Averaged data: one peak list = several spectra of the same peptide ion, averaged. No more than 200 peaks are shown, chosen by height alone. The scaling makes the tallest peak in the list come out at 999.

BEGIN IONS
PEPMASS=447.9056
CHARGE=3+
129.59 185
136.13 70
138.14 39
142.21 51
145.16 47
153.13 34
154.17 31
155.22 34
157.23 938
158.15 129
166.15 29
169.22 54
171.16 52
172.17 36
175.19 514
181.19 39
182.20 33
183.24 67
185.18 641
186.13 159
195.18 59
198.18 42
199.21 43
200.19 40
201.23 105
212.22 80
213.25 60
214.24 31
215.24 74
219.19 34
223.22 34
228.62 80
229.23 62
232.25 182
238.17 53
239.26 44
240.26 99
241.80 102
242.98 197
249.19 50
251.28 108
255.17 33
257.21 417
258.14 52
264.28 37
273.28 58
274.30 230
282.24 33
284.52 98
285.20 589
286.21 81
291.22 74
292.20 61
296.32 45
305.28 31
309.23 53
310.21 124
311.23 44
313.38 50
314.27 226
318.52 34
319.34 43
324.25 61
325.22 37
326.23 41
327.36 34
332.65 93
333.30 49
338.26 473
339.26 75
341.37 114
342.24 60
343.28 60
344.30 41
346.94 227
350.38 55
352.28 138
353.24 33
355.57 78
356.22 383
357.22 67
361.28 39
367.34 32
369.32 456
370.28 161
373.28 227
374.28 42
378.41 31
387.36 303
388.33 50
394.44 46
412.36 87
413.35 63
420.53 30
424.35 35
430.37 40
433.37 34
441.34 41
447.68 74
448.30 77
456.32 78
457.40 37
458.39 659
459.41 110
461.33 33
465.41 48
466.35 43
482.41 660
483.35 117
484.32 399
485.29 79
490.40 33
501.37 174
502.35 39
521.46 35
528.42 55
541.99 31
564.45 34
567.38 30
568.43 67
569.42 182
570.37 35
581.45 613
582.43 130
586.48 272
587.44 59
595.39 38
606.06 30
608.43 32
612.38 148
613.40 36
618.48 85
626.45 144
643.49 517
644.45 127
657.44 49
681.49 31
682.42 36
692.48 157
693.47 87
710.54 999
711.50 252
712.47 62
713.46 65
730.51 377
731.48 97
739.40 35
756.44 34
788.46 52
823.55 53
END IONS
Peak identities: 157.23 -> y1-H2O | 175.19 -> y1 | 242.98 -> b4(2+) | 257.21 -> a2 | 274.30 -> y2 | 285.20 -> b2 | 338.26 -> b3-H2O | 341.37 -> b6-H2O(2+) | 356.22 -> b3 | 357.22 -> b3 isotope | 369.32 -> y3-H2O | 387.36 -> y3 | 388.33 -> y3 isotope | 458.39 -> y4 | 459.41 -> y4 isotope | 484.32 -> b4 | 485.29 -> b4 isotope | 569.42 -> y5-NH3 | 570.37 -> y5-NH3 isotope | 586.48 -> y5 | 587.44 -> y5 isotope | 612.38 -> b5 | 613.40 -> b5 isotope | 626.45 -> y6-NH3 | 643.49 -> y6 | 644.45 -> y6 isotope | 730.51 -> y7 | 731.48 -> y7 isotope | 756.44 -> b7
Candidates, best first:
1. HFAQQSGQALVR, probability 0.99
Mods: none; Chemical formula: C58H92N20O17; Calculated monoisotopic mass: 1340.6949 Da; Matched intensity: 43%

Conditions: The specimen is from Zea mays. Fragmented by HCD. Low-resolution MS/MS; allow 0.5 m/z on fragment masses.